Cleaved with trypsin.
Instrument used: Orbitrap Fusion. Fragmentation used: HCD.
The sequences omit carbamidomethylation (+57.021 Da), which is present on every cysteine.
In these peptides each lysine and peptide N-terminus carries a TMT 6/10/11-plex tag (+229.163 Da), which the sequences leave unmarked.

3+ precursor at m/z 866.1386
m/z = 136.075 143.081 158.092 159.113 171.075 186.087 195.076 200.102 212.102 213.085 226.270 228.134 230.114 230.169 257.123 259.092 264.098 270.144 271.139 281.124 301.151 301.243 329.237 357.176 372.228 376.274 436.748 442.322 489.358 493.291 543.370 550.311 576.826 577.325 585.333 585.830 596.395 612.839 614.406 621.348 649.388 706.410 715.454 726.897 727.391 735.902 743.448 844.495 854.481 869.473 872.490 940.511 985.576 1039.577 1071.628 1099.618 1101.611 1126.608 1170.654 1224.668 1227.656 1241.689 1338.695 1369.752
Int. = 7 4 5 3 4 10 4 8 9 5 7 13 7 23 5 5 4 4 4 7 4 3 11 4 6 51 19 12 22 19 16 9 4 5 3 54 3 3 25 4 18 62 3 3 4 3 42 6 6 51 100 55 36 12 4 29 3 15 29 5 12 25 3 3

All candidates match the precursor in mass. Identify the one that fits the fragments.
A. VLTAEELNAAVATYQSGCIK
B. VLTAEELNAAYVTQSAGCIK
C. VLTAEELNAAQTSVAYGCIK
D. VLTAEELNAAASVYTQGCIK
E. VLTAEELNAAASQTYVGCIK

Which one? C, VLTAEELNAAQTSVAYGCIK.

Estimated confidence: secure, 99%
Ion assignments: 136.075 = immonium Y, 143.081 = internal AA, 158.092 = internal NA-CO, 186.087 = internal NA, 200.102 = internal AQ, 212.102 = internal QT-H2O, 228.134 = internal LN, 230.114 = internal QT, 230.169 = intact tag, 257.123 = internal NAA, 259.092 = internal EE, 271.139 = internal AAQ, 301.151 = internal AQT, 301.243 = a1, 329.237 = b1, 357.176 = internal ELN, 376.274 = y1, 442.322 = b2, 489.358 = y2, 543.370 = b3, 596.395 = b4-H2O, 614.406 = b4, 649.388 = y3, 706.410 = y4, 715.454 = a5, 743.448 = b5, 844.495 = a6, 854.481 = b6-H2O, 869.473 = y5, 872.490 = b6, 940.511 = y6, 985.576 = b7, 1039.577 = y7, 1071.628 = a8, 1099.618 = b8, 1126.608 = y8, 1170.654 = b9, 1224.668 = b10-NH3, 1227.656 = y9, 1241.689 = b10, 1338.695 = y10-NH3, 1369.752 = b11